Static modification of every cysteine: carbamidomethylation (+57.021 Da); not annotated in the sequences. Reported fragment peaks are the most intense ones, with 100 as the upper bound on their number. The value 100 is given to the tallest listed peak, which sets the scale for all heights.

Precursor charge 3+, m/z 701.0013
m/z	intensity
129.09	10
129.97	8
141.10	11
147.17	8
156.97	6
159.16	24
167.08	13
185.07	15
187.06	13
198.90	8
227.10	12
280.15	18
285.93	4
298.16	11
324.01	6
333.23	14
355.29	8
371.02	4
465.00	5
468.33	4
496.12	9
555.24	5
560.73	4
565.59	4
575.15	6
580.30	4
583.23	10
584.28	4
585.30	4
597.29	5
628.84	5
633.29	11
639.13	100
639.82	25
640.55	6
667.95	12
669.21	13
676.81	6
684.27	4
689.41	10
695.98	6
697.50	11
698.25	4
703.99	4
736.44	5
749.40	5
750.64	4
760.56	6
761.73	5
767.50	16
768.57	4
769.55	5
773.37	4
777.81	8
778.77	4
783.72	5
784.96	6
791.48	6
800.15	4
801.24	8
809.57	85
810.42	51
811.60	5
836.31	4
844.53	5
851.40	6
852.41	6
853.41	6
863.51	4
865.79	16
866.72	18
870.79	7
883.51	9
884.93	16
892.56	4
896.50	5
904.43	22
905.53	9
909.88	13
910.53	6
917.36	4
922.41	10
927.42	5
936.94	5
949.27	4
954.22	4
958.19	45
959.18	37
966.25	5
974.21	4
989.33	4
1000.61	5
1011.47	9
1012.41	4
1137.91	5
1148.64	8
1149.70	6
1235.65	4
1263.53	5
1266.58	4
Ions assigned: 147.17 (y1); 333.23 (y2); 167.08 (y2^2); 496.12 (y3); 583.23 (y4); 767.50 (y6); 904.43 (y7); 1148.64 (y9); 1263.53 (y10); 809.57 (y13^2); 865.79 (y14^2); 909.88 (y15^2); 958.19 (y16^2); 639.13 (y16^3); 187.06 (b2); 667.95 (b12^2); 884.93 (b16^2); 129.09 (y1-H2O); 749.40 (y6-H2O); 159.16 (imm. W); 584.28 (y4 13C); 768.57 (y6 13C); 905.53 (y7 13C); 1149.70 (y9 13C)
Candidate: GEPSLPEKDEDHALSYWK
Estimated confidence: 0.99
Next best: none close
Mods: none
Monoisotopic mass: 2099.9800 Da
Matched intensity: 44%
Bond coverage: 12 of 17
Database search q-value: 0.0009
Source protein: Tyrosine-protein phosphatase non-receptor type 1 (PTPN1, P18031)
Residues: 390-407
Protein's organism: Homo sapiens

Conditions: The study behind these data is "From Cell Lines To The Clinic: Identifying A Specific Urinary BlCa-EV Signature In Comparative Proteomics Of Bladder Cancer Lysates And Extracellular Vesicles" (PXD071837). The sample originates from Homo sapiens. Protease: trypsin. Instrument and fragmentation method: Orbitrap Eclipse, HCD. Fragments were measured at unit resolution, so match them within 0.5 m/z.